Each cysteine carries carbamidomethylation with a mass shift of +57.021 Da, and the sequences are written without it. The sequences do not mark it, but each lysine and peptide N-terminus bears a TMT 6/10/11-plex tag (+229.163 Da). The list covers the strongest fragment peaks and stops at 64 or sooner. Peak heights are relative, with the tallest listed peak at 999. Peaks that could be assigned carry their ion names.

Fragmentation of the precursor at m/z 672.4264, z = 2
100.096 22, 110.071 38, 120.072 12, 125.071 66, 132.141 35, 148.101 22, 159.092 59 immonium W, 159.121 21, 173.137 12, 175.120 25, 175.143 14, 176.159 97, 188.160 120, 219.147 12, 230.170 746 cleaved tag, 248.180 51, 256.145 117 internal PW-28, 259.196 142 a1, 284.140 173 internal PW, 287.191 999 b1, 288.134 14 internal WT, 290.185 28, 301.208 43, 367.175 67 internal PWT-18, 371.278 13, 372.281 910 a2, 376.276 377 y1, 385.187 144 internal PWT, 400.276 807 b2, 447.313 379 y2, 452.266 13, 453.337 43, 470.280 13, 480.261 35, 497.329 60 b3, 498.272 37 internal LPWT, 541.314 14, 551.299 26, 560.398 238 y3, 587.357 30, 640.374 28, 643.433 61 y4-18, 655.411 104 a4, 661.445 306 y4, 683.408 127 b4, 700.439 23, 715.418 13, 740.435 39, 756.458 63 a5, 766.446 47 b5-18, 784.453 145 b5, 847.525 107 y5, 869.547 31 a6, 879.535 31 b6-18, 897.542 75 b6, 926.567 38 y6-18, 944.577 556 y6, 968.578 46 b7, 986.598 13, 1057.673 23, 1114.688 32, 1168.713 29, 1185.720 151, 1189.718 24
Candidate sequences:
* GLPWTLAK [firm, 99%]
PTMs: only the fixed ones
Molecular formula: C59[13C]8H108N12[15N]2O14
Error: +0.3 ppm
Share of listed intensity explained: 86%
Bond coverage: 7 of 7
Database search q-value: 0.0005
Species: Homo sapiens
Neutral mass: 1342.838 Da

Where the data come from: Species of origin: Homo sapiens. The enzyme used for digestion was trypsin. The instrument was Q Exactive.